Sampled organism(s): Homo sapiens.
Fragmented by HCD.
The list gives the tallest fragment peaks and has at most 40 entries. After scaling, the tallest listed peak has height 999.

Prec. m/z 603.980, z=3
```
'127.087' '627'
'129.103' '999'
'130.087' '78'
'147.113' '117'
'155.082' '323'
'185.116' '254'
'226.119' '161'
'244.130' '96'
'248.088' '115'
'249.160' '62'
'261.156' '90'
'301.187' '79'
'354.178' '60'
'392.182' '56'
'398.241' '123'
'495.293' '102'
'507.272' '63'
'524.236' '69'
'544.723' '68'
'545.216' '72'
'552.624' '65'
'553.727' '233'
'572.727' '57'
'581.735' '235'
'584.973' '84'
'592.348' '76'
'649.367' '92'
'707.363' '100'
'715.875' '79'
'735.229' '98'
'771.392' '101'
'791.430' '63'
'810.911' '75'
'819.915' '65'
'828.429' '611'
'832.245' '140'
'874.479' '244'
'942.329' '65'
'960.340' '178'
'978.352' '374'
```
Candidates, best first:
1. GPPQQEGNKPQGPPPPGK, 99%
Monoisotopic mass: 1808.9169 Da | Explained intensity: 63% | Bonds covered: 10 of 17 | Protein match: Basic salivary proline-rich protein 4 (PRB4, P10163) | Position in protein: 248-265 | Species: Homo sapiens
Identified fragments: 127.087 a2; 129.103 y1-H2O; 130.087 y1-NH3; 147.113 y1; 155.082 b2; 226.119 int PQ; 301.187 y3; 354.178 int PQQ; 398.241 y4; 495.293 y5; 552.624 y16+++; 584.973 y17+++; 592.348 y6; 649.367 y7; 707.363 y14-NH3++; 715.875 y14++; 771.392 y15-NH3++; 819.915 y16-NH3++; 828.429 y16++; 874.479 y9